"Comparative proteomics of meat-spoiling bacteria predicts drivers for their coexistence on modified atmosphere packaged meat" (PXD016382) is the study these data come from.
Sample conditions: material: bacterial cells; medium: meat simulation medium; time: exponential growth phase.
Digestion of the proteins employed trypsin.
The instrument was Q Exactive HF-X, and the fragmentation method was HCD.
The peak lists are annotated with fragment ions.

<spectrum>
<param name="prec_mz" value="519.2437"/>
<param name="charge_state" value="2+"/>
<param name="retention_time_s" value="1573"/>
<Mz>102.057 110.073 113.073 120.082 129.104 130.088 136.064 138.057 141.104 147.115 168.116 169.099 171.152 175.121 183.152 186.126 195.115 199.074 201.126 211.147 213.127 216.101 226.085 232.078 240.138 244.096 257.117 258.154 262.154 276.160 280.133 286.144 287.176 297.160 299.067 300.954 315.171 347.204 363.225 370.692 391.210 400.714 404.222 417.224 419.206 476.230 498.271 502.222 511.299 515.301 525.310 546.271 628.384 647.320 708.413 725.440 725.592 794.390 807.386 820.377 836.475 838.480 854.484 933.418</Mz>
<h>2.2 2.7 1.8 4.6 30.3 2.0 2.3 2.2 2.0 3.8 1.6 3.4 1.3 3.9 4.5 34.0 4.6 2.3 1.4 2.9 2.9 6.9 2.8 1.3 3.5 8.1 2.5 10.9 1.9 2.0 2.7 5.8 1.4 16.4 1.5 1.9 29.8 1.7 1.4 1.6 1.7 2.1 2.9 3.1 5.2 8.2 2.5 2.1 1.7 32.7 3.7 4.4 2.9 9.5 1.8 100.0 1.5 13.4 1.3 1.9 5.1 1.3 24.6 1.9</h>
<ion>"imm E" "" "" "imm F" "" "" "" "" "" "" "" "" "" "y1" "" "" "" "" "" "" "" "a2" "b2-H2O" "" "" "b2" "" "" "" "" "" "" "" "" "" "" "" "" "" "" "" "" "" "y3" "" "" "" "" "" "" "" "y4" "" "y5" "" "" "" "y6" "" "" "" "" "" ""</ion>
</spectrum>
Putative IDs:
1) NEFTENQR, 90%
Modified residues: none; Calculated monoisotopic mass: 1036.4574 Da; Precursor error: +14.9 ppm; Matched intensity: 13%; Observed mass: 1036.473 Da; Residues the ladder does not order: N1-E2, N6-Q7